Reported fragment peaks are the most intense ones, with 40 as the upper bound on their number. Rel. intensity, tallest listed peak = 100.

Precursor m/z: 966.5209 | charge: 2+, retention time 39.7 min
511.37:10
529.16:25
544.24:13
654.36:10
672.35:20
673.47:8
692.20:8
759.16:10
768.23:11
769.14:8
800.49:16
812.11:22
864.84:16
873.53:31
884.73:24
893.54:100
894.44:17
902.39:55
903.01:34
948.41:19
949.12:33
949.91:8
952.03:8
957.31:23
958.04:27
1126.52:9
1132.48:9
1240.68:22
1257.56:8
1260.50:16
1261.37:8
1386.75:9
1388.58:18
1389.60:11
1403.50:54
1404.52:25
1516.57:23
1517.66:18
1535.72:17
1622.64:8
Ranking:
- SVTKIYNYYKKFSYK | high, 99%
Mods: none
Cleavages seen: 11 of 14
From protein: Transaldolase (TALDO1, P37837)
Order taken from the database: S1-V2, T3-K4
Peak assignments: y4 at 544.24, y5 at 672.35, y6 at 800.49, y8 at 1126.52, y9 at 1240.68, y10 at 1403.50, y11 at 1516.57, y13 2+ at 873.53, b5 at 529.16, b6 at 692.20, b9 at 1132.48, b10 at 1260.50, b11 at 1388.58, b12 at 1535.72, b13 at 1622.64, b13 2+ at 812.11, b14 2+ at 893.54, y5-H2O at 654.36, b5-H2O at 511.37, prec-H2O 2+ at 957.31, y5 iso1 at 673.47, b10 iso1 at 1261.37, b11 iso1 at 1389.60, y10 iso1 at 1404.52

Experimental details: Taxon: Homo sapiens. Peptides were generated by digestion with trypsin. Data were collected on LTQ Orbitrap Velos. MS2 resolution: low (0.5 m/z tolerance).